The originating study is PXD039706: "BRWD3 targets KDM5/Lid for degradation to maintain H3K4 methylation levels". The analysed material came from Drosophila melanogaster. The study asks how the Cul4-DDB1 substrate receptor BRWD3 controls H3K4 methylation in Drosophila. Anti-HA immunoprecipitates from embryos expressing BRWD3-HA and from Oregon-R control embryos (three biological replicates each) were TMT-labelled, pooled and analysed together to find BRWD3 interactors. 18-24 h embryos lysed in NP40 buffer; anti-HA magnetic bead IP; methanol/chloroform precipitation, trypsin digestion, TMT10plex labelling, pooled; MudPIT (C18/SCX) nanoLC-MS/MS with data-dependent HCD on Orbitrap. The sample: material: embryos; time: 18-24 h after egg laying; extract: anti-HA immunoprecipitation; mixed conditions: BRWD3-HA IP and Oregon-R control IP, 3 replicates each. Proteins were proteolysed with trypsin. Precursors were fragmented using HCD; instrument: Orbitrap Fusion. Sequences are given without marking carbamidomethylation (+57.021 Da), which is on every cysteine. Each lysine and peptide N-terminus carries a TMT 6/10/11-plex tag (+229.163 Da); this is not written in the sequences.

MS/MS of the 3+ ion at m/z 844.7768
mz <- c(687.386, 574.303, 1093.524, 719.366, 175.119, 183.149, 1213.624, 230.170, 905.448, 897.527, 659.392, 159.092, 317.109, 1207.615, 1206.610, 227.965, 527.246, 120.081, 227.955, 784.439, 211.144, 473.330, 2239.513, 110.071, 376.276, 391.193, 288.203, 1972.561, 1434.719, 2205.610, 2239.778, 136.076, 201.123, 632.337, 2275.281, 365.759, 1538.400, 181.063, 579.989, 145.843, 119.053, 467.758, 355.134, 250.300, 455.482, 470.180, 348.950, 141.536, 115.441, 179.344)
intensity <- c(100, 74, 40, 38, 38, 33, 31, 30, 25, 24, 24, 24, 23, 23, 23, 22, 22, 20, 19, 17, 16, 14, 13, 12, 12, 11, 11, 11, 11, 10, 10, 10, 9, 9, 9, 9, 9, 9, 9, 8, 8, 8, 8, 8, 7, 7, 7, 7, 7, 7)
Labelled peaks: 175.119 [y_1], 391.193 [y_3], 632.337 [y_5], 719.366 [y_6], 905.448 [y_7], 1093.524 [y_9], 1206.610 [y_10], 1434.719 [y_12], 574.303 [b_3], 687.386 [b_4], 784.439 [b_5], 897.527 [b_6], 1213.624 [b_9], 659.392 [a_4], 183.149 [internal-LP-CO], 201.123 [internal-IS], 211.144 [internal-LP], 317.109 [internal-SND], 527.246 [internal-PISND], 159.092 [imm. W], 230.170 [intact tag], 1207.615 [y_10 13C]
Sequence: DTQLPISNDILSTWSQLSER
Estimated probability: 0.99
PTMs: only the fixed ones
Elemental formula: C107[13C]4H179N28[15N]O38
Precursor mass error: +0.6 ppm
Bond coverage: 13 of 19
Observed mass: 2531.309 Da
Order not fixed by the main ion series: D1-Q3, S7-N8, S12-T13, Q16-L17, S18-E19